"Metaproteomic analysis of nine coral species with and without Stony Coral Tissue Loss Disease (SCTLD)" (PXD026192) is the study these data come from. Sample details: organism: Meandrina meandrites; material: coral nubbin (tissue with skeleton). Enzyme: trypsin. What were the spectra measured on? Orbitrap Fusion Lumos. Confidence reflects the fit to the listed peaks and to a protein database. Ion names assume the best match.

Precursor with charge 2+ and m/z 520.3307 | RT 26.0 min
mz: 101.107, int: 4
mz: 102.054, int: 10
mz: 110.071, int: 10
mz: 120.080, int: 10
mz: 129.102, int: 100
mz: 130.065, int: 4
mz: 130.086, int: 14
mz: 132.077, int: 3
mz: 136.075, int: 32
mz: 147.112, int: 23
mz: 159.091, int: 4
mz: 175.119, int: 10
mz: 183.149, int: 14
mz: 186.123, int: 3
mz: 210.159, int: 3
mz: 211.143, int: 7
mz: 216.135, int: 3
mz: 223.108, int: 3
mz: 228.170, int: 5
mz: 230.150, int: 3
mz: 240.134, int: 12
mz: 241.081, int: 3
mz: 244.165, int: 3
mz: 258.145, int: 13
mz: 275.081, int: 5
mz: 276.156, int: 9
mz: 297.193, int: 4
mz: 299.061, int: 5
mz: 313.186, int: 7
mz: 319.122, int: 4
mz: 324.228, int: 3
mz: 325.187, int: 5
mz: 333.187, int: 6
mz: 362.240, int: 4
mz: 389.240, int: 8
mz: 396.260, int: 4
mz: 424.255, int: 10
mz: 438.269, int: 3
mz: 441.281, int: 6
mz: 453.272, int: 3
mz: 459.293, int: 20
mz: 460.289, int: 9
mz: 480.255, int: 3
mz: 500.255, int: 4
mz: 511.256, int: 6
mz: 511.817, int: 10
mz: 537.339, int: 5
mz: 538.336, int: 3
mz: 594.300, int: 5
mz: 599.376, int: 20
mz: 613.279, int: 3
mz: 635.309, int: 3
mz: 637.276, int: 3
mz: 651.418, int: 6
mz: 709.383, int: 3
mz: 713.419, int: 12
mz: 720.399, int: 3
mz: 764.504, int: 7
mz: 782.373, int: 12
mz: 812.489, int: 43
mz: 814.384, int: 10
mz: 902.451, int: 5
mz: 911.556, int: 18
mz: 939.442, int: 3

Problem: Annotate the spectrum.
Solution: 147.112 = y1, 276.156 = y2, 389.240 = y3, 599.376 = y5, 713.419 = y6, 812.489 = y7, 911.556 = y8, 228.170 = b2, 441.281 = b4, 538.336 = b5, 651.418 = b6, 764.504 = b7, 129.102 = y1-H2O, 130.086 = y1-NH3, 258.145 = y2-H2O, 210.159 = b2-H2O, 211.143 = b2-NH3, 424.255 = b4-NH3, 438.269 = b8-H2O 2+, 101.107 = a1, 511.817 = precursor-NH3 2+, 313.186 = int(VVN), 324.228 = int(PLI), 325.187 = int(NPL), 453.272 = int(PLIE), 102.054 = imm E

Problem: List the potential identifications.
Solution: KVVNPLIEK (confidence 99%)

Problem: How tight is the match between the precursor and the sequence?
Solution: Compared with the calculated m/z (520.3291), the error amounts to +3.0 ppm.

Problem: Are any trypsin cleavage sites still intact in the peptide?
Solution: The missed-cleavage count is 1, with no cut after K1.

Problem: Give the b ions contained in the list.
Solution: b2, b4, b5, b6 and b7.

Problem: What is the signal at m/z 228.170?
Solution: m/z 228.170 represents b2, namely the first 2 residues (KV), charge 1+.